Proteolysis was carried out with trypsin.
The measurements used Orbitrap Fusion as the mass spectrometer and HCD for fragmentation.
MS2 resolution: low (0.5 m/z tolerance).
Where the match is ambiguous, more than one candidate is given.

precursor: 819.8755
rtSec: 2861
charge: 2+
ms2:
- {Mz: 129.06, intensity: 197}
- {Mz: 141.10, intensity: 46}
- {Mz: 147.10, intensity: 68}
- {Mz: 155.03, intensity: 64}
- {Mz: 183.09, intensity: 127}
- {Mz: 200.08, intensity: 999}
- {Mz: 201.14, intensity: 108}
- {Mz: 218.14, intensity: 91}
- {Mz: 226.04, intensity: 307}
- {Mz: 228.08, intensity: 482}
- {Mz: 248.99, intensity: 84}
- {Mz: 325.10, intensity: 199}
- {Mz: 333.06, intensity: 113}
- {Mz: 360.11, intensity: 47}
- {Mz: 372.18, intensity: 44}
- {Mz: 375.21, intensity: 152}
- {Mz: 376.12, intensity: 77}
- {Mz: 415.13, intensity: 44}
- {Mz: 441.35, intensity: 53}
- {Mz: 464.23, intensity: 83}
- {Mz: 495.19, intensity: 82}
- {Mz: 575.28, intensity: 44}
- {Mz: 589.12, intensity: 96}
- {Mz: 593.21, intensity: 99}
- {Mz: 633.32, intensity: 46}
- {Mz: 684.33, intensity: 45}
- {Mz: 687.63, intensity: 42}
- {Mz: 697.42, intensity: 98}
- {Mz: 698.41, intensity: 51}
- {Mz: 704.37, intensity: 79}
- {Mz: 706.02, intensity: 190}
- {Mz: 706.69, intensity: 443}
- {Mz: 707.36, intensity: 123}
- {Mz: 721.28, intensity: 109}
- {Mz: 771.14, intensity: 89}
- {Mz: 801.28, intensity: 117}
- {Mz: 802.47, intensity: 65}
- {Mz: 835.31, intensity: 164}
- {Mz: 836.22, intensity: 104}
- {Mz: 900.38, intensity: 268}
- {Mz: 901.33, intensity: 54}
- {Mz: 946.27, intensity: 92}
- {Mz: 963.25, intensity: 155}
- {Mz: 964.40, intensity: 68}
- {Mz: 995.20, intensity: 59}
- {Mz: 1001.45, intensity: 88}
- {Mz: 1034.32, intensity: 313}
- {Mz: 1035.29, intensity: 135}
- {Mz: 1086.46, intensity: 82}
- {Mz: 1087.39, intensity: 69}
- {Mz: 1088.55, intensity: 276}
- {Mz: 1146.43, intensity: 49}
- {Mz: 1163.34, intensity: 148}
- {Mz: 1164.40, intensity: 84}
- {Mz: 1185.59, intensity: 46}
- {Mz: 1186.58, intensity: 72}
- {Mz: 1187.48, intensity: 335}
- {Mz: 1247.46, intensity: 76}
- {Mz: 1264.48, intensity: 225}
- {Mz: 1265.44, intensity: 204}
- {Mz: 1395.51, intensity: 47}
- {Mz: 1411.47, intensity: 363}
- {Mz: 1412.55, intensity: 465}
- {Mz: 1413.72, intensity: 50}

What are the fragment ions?
y1-H2O = 129.06, y1 = 147.10, a2 = 200.08, y2 = 218.14, b2 = 228.08, y3 = 333.06, b3 = 375.21, y4 = 464.23, y5-H2O = 575.28, y5 = 593.21, y12-H2O²⁺ = 697.42, y12²⁺ = 706.69, y6 = 721.28, y7 = 835.31, y7 iso1 = 836.22, b8-H2O = 900.38, y8-NH3 = 946.27, y8 = 963.25, y8 iso1 = 964.40, y9 = 1034.32, y9 iso1 = 1035.29, y10-NH3 = 1146.43, y10 = 1163.34, y10 iso1 = 1164.40, y11-NH3 = 1247.46, y11 = 1264.48, y11 iso1 = 1265.44, y12 = 1411.47

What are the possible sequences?
NIFTEAQNQEMDAK 99%

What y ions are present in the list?
y1, y2, y3, y4, y5, y6, y7, y8, y9, y10, y11 and y12.

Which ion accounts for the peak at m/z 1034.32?
At m/z 1034.32: y9, corresponding to the last 9 residues (AQNQEMDAK), charge 1+.

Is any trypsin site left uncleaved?
There are none.